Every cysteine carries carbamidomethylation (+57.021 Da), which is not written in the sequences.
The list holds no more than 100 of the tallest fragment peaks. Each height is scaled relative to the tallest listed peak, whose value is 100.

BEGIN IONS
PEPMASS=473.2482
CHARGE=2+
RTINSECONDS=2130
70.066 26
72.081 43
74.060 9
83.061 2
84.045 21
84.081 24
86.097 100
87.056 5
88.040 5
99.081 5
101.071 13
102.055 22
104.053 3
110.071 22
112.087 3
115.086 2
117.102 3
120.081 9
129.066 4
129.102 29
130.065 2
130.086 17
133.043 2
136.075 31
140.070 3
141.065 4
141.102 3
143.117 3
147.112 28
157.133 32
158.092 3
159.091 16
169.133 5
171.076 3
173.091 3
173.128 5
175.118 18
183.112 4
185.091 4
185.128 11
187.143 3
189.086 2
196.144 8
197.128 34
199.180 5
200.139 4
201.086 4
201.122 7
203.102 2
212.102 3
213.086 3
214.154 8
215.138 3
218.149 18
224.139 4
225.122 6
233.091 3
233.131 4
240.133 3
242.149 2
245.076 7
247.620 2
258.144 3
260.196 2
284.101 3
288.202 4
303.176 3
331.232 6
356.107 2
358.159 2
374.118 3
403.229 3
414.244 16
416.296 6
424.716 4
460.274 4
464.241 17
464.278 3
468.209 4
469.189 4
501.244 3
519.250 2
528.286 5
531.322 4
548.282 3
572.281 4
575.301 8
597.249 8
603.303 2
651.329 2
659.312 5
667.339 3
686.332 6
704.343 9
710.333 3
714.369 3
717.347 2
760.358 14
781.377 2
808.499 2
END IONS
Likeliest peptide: QLEDELAK [98%]
PTMs: none
Calculated mass: 944.4815 Da
Precursor error: +0.4 ppm
Neutral mass: 944.482 Da
Stretches of unproven order: Q1-L2
Fragment assignments: imm. L/I (86.097); y1-H2O (129.102); y1 (147.112); imm. K-NH3 (84.081); imm. E (102.055); imm. E-H2O (84.045); y2 (218.149); precursor-H2O++ (464.241); y1-NH3 (130.086); a1 (101.071); y6 (704.343); y5 (575.301); a2 (214.154); b5-H2O (597.249); y2-NH3 (201.122); b2-NH3 (225.122); y3 (331.232); y6-H2O (686.332); imm. D (88.040); b2-H2O (224.139); y4 (460.274); b4-H2O (468.209); y2-H2O (200.139); b4-NH3 (469.189); b6-H2O (710.333); internal EDE (374.118); internal EDE-H2O (356.107); internal LED (358.159); b2 (242.149)

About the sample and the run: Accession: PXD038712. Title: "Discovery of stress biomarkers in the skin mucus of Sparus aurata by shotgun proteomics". Organism(s): Sparus aurata. Sample conditions: material: skin mucus; treatment: hypoxia. Protease: trypsin. Tandem mass spectra were obtained on Q Exactive.